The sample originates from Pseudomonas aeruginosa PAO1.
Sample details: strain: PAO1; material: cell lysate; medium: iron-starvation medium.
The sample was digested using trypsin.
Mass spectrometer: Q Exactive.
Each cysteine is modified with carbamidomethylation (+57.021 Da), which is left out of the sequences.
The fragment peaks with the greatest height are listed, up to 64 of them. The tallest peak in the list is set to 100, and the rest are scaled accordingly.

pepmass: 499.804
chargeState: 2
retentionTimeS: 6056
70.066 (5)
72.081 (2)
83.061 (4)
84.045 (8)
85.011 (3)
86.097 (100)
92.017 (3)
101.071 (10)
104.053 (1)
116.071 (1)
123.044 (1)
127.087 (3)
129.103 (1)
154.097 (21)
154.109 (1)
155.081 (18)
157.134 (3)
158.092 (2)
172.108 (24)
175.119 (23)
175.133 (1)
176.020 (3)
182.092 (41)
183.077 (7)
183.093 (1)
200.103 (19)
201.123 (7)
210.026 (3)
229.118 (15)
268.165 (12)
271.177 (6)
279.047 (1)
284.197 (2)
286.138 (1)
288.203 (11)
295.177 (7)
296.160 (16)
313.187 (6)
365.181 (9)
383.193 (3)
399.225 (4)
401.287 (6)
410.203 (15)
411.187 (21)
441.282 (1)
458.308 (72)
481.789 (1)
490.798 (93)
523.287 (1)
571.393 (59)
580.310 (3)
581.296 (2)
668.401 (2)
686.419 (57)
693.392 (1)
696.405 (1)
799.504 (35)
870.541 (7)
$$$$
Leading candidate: QAIDLGLLR, weak, 50% or QALDLGLLR, weak, 50%
Observed mass: 997.593 Da
Peak assignments for the first candidate: 175.12 [y1], 288.20 [y2], 401.29 [y3], 458.31 [y4], 571.39 [y5], 686.42 [y6], 799.50 [y7], 870.54 [y8], 200.10 [b2], 313.19 [b3], 158.09 [y1-NH3], 271.18 [y2-NH3], 441.28 [y4-NH3], 182.09 [b2-H2O], 183.08 [b2-NH3], 295.18 [b3-H2O], 296.16 [b3-NH3], 410.20 [b4-H2O], 411.19 [b4-NH3], 523.29 [b5-H2O], 580.31 [b6-H2O], 581.30 [b6-NH3], 693.39 [b7-H2O], 101.07 [a1], 172.11 [a2], 490.80 [p-H2O++], 201.12 [internal ID-CO], 229.12 [internal ID], 284.20 [internal LGL], 286.14 [internal DLG], 399.23 [internal IDLG], 84.05 [Imm-Q-NH3], 86.10 [Imm-L/I]